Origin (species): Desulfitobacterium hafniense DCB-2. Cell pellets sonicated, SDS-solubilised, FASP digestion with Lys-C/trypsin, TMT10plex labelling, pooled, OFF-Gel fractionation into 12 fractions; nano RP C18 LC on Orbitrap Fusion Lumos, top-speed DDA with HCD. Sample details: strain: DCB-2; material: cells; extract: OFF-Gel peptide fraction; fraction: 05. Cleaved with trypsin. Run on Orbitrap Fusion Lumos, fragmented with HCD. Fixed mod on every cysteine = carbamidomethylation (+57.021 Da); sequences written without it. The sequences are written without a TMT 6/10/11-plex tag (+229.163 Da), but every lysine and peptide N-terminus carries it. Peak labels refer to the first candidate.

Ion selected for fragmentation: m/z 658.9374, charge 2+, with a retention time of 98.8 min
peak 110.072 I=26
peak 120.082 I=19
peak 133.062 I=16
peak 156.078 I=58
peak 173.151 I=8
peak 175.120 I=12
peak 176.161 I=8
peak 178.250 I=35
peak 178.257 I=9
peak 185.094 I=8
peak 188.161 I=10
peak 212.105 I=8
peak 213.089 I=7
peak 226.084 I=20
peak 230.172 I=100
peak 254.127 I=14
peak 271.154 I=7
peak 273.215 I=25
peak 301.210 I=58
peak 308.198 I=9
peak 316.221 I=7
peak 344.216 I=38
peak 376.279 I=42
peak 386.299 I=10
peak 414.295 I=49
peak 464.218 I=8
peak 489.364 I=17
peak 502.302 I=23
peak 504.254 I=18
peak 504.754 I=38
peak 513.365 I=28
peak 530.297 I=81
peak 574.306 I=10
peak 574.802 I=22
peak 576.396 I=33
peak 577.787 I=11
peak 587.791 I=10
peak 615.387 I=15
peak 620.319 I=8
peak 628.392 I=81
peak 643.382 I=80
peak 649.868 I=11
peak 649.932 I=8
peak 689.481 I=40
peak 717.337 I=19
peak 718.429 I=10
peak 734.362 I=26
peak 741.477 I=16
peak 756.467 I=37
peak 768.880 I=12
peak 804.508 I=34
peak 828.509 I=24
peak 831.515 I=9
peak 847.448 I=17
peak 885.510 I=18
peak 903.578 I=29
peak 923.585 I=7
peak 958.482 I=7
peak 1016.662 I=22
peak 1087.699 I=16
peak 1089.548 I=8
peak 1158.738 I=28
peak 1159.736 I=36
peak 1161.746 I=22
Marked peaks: 230.172 is whole tag, 628.392 is b4, 301.210 is b1, 414.295 is b2, 376.279 is y1, 689.481 is y4, 804.508 is y5, 576.396 is y3, 903.578 is y6, 513.365 is b3, 273.215 is a1, 828.509 is b6, 1016.662 is y7, 489.364 is y2, 741.477 is b5, 386.299 is a2, 649.932 is precursor-H2O^2+, 923.585 is b7-H2O
Proposed peptide: ALVDISLK (99%)
Elemental formula: C55[13C]8H111N11[15N]2O16; Bond coverage: 7 of 7; Neutral mass: 1315.860 Da